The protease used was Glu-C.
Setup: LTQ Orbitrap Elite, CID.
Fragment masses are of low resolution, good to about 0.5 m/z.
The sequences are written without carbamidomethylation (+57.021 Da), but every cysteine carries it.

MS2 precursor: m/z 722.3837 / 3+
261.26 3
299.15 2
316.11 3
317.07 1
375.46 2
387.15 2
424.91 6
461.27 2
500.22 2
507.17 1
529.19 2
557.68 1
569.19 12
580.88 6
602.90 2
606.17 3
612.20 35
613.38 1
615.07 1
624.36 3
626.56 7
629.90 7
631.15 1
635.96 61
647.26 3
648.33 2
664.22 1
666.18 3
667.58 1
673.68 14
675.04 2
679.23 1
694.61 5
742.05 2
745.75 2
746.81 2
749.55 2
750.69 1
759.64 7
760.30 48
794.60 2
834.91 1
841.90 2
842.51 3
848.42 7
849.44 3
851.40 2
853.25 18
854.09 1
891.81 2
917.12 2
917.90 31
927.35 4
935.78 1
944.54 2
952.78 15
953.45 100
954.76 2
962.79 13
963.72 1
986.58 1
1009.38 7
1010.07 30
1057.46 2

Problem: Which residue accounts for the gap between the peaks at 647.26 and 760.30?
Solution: The step is 113.04; leucine or isoleucine (L/I) has residue mass 113.08 and matches it.

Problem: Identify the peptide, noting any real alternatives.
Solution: TGIHRAIVPSGASTGIWEALE, secure

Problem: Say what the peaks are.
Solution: 261.26 = y2 +LE; 647.26 = y5 +WEA; 760.30 = y6 +I; 749.55 = b7; 848.42 = b8 +V; 424.91 = b8++; 580.88 = b12++; 624.36 = b13++ +S; 675.04 = b14++ +T; 853.25 = b17++ +GIW; 569.19 = b17+++; 917.90 = b18++ +E; 612.20 = b18+++; 953.45 = b19++ +A; 635.96 = b19+++; 1009.38 = b20++ +L; 673.68 = b20+++; 648.33 = y5 M+1; 849.44 = b8 M+1

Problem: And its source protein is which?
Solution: Enolase 1-1 (eno101, P40370), residues 28 to 48.